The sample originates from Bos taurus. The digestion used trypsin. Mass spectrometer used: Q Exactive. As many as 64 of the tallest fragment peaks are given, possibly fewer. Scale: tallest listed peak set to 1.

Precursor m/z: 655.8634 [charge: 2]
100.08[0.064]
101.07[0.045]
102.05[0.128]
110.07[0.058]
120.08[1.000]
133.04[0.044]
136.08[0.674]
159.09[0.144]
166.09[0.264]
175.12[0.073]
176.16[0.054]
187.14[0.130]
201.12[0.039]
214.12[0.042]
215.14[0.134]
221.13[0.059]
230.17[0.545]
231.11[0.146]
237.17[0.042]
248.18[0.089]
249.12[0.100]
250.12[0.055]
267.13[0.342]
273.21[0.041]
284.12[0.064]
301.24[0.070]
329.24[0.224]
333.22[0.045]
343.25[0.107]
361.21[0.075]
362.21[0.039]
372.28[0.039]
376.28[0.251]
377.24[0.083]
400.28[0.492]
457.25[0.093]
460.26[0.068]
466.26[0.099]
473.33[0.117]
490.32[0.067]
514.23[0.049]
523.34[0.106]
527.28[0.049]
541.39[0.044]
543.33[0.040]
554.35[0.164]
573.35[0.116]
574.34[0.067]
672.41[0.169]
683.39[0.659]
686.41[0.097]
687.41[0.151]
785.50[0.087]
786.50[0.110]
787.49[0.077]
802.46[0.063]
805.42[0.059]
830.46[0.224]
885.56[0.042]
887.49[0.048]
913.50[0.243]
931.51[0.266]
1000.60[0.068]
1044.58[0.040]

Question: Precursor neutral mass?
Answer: 1309.712 Da, the result of (m/z minus 1.00728) times 2.

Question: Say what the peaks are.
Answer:
y1 +F 166.09
y2 +T 267.13
b1 +[+229.1629]-V 329.24
b2 +A 400.28
b4 +PG 554.35
b5 +E 683.39
b6 +F 830.46
b7 +T 931.51
b8 +I 1044.58
y2-H2O 249.12
y3-H2O 362.21
b7-H2O 913.50
a1 301.24
a2 372.28
a6 802.46
TI-CO internal 187.14
TI internal 215.14
PGE internal 284.12
Imm-E 102.05
Imm-F 120.08
whole tag 230.17

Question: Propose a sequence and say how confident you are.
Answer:
1. [+229.1629]-VAPGEFTITF | 99%

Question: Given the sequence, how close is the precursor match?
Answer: Taking 655.8633 as the calculated m/z, the error equals +0.1 ppm.